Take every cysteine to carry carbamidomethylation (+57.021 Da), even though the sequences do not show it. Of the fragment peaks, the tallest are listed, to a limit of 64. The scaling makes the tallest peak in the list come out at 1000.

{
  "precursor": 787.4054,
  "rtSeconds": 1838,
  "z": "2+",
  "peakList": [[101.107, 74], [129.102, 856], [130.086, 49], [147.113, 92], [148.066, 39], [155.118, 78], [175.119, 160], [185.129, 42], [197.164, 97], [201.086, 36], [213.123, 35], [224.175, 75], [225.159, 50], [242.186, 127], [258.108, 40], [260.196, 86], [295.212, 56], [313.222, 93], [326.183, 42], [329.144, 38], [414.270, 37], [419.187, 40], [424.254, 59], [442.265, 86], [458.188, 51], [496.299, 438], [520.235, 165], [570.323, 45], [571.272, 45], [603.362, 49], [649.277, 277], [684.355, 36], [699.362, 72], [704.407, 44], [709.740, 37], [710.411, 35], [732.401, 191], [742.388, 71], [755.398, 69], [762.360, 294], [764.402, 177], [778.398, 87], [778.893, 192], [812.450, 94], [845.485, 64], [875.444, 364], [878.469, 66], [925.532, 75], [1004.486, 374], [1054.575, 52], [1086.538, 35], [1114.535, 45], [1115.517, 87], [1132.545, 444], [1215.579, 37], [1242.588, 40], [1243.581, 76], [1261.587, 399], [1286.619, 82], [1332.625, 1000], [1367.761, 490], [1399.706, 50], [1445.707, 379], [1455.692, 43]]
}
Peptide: KLAEQELIETS(fo)ER
Confidence: 0.85
Lower-ranked matches: -
PTMs: formylation on S11
Calculated mass: 1572.7995 Da
Matched intensity: 62%
Cleavages seen: 11 of 12
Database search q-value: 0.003
Precursor neutral mass: 1572.796 Da
Peak assignments:
ion	m/z
y11	1332.63
y9	1132.55
y10	1261.59
y12	1445.71
y8	1004.49
y7	875.44
y6	762.36
y5	649.28
prec-NH3(2+)	778.89
y4	520.24
y1	175.12
b2	242.19
b7	812.45
b3	313.22
y9-NH3	1115.52
prec-H2O(2+)	778.40
b4	442.27
y10-H2O	1243.58
b8	925.53
b2-H2O	224.18
a1	101.11
b6	699.36
b4-H2O	424.25
b3-H2O	295.21
b9	1054.58
int(AEQE)	458.19
b2-NH3	225.16
y9-H2O	1114.54
b5	570.32
int(LA)	185.13
y3	419.19
int(EQ)	258.11
int(AEQ)	329.14
a4	414.27
int(AE)	201.09

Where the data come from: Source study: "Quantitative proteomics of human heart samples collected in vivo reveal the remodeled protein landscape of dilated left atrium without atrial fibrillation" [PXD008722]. This one is from Homo sapiens. For digestion, trypsin was used. Setup: Q Exactive, HCD.